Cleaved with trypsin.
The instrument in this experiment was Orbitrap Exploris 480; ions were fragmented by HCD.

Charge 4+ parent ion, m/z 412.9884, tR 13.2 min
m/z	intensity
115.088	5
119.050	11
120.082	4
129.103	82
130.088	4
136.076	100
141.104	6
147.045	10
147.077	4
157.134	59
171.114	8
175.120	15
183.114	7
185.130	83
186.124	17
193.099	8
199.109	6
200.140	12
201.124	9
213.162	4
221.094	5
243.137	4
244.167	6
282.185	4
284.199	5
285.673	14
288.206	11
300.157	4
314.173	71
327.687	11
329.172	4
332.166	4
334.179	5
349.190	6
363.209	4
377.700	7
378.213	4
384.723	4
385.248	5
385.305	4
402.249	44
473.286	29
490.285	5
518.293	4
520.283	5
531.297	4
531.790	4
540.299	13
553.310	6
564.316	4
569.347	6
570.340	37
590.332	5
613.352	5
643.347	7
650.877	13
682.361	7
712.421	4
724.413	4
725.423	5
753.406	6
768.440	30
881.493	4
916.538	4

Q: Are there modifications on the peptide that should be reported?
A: No modifications to list.

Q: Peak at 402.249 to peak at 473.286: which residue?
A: The interval measures 71.037 and matches alanine (A), residue mass 71.037.

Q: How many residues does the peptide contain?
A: It has 15 residues.

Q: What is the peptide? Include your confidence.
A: YGKYGLAKPTPANLR
Reliability: 99%
Not ruled out: none close

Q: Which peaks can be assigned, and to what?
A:
* 136.08 = imm. Y
* 157.13 = internal LA-28
* 171.11 = internal GL
* 175.12 = y(1)
* 185.13 = internal LA
* 186.12 = internal GK
* 193.10 = a(2)
* 199.11 = internal PT
* 200.14 = internal AK
* 221.09 = b(2)
* 285.67 = y(5)^2
* 288.21 = y(2)
* 327.69 = y(6)-17^2
* 332.17 = b(3)-17
* 334.18 = internal YGL
* 349.19 = b(3)
* 384.72 = y(7)^2
* 402.25 = y(3)
* 473.29 = y(4)
* 531.30 = b(10)-18^2
* 531.79 = b(10)-17^2
* 540.30 = b(10)^2
* 553.31 = y(5)-17
* 569.35 = y(11)^2
* 570.34 = y(5)
* 650.88 = y(12)^2
* 682.36 = b(6)
* 753.41 = b(7)
* 768.44 = y(7)
* 881.49 = b(8)

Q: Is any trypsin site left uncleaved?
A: Missed sites: 1, after K3.

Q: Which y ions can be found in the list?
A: y1, y2, y3, y4, y5, y7, y11 and y12.